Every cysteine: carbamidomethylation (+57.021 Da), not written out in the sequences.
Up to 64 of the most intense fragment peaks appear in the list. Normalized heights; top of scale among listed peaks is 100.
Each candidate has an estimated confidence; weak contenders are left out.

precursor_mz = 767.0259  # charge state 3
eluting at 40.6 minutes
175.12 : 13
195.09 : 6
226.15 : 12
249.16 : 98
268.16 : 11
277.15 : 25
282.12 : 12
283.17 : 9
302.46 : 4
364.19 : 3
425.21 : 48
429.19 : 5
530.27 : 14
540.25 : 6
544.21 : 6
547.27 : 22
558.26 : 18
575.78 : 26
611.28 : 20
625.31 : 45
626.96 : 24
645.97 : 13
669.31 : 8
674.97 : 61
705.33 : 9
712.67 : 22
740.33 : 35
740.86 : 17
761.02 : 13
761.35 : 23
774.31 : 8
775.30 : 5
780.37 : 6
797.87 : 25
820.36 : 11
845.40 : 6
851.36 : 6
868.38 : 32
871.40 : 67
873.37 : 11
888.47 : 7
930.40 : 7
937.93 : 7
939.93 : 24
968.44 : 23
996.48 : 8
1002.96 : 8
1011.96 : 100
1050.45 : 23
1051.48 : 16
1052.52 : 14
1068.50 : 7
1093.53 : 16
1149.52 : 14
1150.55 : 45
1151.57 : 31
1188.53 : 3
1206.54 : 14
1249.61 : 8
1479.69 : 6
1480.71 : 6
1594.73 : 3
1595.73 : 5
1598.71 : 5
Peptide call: YLSGHFDTEVGPKQEADSYR
Probability correct: 0.99
Other possibilities: none
Formula: C101H147N27O35
Precursor mass error: +0.3 ppm
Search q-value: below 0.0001
Organism: Nasonia vitripennis
Precursor neutral mass: 2298.056 Da
Order not shown by the fragments: T8-E9, S18-Y19
Ions assigned: y1+ at 175.12; internal GH at 195.09; internal PK at 226.15; a2+ at 249.16; b2+ at 277.15; internal SGH at 282.12; internal GPK at 283.17; b3+ at 364.19; y3+ at 425.21; internal SGHF at 429.19; a5+ at 530.27; y4+ at 540.25; y9++ at 547.27; b5+ at 558.26; y10++ at 575.78; y5+ at 611.28; y11++ at 625.31; y18+++ at 674.97; b6+ at 705.33; y19+++ at 712.67; precursor-H2O+++ at 761.02; precursor-NH3+++ at 761.35; b14++ at 780.37; y14++ at 797.87; b7+ at 820.36; y7+ at 868.38; y15++ at 871.40; b17++ at 937.93; y16++ at 939.93; y17++ at 968.44; y8+ at 996.48; y18-H2O++ at 1002.96; y18++ at 1011.96; b9+ at 1050.45; y19++ at 1068.50; y9+ at 1093.53; b10+ at 1149.52; y10+ at 1150.55; b11-H2O+ at 1188.53; b11+ at 1206.54; y11+ at 1249.61; y13+ at 1479.69; y13+ M+1 at 1480.71; y14+ at 1594.73; y14+ M+1 at 1595.73

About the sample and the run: The sample material stems from Nasonia vitripennis. The enzyme used for digestion was trypsin. Mass spectrometer used: Q Exactive HF.